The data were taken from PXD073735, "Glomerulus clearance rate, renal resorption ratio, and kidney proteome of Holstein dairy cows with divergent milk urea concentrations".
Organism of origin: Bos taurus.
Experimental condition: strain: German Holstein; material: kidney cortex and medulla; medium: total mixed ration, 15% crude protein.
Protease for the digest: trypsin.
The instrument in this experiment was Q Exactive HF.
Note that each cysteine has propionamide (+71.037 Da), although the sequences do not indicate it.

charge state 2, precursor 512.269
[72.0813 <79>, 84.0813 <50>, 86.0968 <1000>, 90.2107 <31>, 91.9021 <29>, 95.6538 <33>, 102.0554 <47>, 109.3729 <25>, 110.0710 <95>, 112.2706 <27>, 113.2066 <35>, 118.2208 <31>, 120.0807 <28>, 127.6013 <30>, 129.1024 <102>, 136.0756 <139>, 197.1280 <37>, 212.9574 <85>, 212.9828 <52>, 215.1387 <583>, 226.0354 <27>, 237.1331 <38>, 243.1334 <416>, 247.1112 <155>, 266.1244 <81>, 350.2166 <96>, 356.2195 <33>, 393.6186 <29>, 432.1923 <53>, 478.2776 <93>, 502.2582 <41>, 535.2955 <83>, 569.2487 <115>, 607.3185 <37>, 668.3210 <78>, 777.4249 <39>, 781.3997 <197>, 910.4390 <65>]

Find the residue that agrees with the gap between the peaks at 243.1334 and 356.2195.
The residue matching the gap of 113.0861 is leucine or isoleucine (L/I), residue mass 113.0841.

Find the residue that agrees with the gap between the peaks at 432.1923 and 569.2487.
They sit 137.0564 apart, and that matches histidine (H) (residue mass 137.0589).

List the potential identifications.
#1 LELVHQGPM: 99%

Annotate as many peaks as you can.
72.0813: immonium V
86.0968: immonium L/I
102.0554: immonium E
110.0710: immonium H
215.1387: a2
237.1331: int(VH)
243.1334: b2
247.1112: y2
266.1244: int(HQ)
350.2166: int(LVH)
356.2195: b3
432.1923: y4
478.2776: int(LVHQ)
569.2487: y5
668.3210: y6
777.4249: b7
781.3997: y7
910.4390: y8

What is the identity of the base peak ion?
m/z 86.0968 is labelled immonium L/I, which refers to the immonium ion of leucine or isoleucine.

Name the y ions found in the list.
y2, y4, y5, y6, y7 and y8.

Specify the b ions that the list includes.
b2, b3 and b7.

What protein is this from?
Dipeptidyl peptidase 1 (CTSC, Q3ZCJ8), residues 362 to 370; number of other genes with the same peptide: 1.